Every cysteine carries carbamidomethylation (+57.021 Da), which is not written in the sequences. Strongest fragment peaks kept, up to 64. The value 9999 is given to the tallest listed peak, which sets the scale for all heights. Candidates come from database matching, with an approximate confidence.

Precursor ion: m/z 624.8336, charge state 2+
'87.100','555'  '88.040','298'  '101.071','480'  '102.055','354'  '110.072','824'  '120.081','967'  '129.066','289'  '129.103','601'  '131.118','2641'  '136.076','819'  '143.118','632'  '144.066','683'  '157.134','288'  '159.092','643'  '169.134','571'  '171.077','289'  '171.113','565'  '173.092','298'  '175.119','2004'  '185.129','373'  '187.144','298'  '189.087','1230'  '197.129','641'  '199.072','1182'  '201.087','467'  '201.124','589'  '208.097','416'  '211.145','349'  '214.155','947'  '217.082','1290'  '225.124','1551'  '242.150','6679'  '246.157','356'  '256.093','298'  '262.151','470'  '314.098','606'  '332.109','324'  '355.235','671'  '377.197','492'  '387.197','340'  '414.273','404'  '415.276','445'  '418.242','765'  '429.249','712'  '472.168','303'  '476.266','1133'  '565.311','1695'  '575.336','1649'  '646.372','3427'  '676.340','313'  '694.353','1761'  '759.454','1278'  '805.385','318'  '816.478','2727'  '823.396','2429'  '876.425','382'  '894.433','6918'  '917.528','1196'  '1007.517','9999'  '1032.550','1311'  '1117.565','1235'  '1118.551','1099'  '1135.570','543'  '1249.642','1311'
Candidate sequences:
* IQIAEEFGVSR (confidence 0.99)
Molecular formula: C55H89N15O18; Calculated mass: 1247.6510 Da; Precursor mass error: +1.3 ppm; Matched intensity: 56%; Bond coverage: 9 of 10; Protein: Deoxyribonucleoside regulator (deoR, A0ABY3ZAF0); Organism: Streptomyces rimosus; Neutral mass: 1247.653 Da
Assignments:
ion	m/z
Q immonium	101.071
E immonium	102.055
F immonium	120.081
internal IA-CO	157.134
internal AE-CO	173.092
y1	175.119
internal IA	185.129
internal AE	201.087
a2	214.155
b2-NH3	225.124
b2	242.150
y2	262.151
b3	355.235
y4	418.242
y5	565.311
y6-H2O	676.340
y6	694.353
y7-H2O	805.385
y7	823.396
y8-H2O	876.425
y8	894.433
y9	1007.517
y10-H2O	1117.565
y10-NH3	1118.551
y10	1135.570

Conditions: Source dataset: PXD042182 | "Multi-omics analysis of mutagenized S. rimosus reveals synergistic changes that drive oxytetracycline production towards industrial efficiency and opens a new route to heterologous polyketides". Sample source (organism): Streptomyces rimosus subsp. rimosus. The sample: material: cells. The sample was digested using trypsin. MS used: Q Exactive HF. Fragments with a clear isotope pattern were recalculated as singly charged ions.